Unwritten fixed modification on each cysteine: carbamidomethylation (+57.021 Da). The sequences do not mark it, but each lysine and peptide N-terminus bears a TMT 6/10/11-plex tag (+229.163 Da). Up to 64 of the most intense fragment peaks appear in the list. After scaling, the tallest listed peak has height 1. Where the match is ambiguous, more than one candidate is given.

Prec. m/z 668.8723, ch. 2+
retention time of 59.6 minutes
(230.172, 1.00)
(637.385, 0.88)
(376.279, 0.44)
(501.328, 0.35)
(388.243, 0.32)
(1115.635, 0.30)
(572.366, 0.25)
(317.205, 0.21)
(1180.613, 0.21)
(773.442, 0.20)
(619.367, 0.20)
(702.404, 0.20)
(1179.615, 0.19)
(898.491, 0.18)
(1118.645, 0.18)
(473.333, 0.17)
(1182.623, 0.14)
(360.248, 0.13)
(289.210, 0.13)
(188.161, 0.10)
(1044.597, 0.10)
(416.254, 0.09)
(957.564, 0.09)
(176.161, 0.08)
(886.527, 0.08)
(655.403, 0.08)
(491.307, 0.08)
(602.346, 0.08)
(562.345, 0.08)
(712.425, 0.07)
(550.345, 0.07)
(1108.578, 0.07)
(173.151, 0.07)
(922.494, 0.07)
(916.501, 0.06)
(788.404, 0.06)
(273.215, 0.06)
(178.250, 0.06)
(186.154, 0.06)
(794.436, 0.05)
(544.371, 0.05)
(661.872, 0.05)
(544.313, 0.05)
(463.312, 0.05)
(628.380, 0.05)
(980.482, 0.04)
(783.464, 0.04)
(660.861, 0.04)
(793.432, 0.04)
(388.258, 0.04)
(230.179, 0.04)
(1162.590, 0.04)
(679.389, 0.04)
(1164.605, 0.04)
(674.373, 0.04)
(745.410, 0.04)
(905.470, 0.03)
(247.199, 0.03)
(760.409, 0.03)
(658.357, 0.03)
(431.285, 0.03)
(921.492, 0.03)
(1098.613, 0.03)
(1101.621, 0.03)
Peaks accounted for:
y1 +K: 376.279
y2 +S: 463.312
y3 +S: 550.345
y4 +E: 679.389
y5 +N: 793.432
y6 +Q: 921.492
b1 +W: 416.254
b2 +Q: 544.313
b3 +N: 658.357
a1: 388.258
intact tag: 230.172
Leading candidate: WQNESSK (strong, 90%)
Chemical formula: C53[13C]8H95N13[15N]2O18 | Calculated monoisotopic mass: 1335.7189 Da | Intensity explained: 23% | Cleavages seen: 6 of 6 | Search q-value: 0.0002 | Protein: FHA domain containing protein (Dhaf_3848, B8FS76) | Order not shown by the fragments: none

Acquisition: Sample origin: Desulfitobacterium hafniense DCB-2. Sample conditions: strain: DCB-2; material: cells; extract: OFF-Gel peptide fraction; fraction: 07. The protein sample was treated with trypsin for digestion. Peptides were fragmented with HCD and the spectra were recorded on Orbitrap Fusion Lumos.